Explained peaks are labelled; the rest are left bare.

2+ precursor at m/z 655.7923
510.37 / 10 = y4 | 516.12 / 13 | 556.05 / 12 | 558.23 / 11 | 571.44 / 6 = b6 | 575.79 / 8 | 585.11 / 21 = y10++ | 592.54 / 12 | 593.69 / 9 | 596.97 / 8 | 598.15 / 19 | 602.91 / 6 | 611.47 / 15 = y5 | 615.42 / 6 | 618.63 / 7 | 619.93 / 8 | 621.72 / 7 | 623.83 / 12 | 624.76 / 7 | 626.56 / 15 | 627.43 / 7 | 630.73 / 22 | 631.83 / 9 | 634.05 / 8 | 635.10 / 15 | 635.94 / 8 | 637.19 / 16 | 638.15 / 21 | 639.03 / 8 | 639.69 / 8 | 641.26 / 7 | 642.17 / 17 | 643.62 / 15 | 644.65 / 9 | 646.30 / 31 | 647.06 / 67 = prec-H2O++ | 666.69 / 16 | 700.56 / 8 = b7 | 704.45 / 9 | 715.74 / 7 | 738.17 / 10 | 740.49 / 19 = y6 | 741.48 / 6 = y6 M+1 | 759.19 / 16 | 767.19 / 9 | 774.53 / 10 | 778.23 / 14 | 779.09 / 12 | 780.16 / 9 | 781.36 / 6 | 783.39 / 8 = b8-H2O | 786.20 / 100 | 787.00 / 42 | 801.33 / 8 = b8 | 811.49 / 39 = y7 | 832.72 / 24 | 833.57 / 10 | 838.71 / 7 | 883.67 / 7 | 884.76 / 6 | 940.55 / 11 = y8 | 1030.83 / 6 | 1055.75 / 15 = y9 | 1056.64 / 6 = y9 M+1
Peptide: AALDEAETSM(+15.99)EK
Confidence: 99%
Error: -0.5 ppm; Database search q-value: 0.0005; Source protein: Methyltransferase domain-containing protein (SELMODRAFT_441187, D8RH58); Organism: Selaginella moellendorffii; Stretches of unproven order: S9-K12

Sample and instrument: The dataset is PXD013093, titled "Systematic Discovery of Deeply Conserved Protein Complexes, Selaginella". This sample is of Selaginella moellendorffii origin. Protease for the digest: trypsin. The measurements were made on Orbitrap Fusion Lumos. The fragment scans are low resolution (about ±0.5 m/z).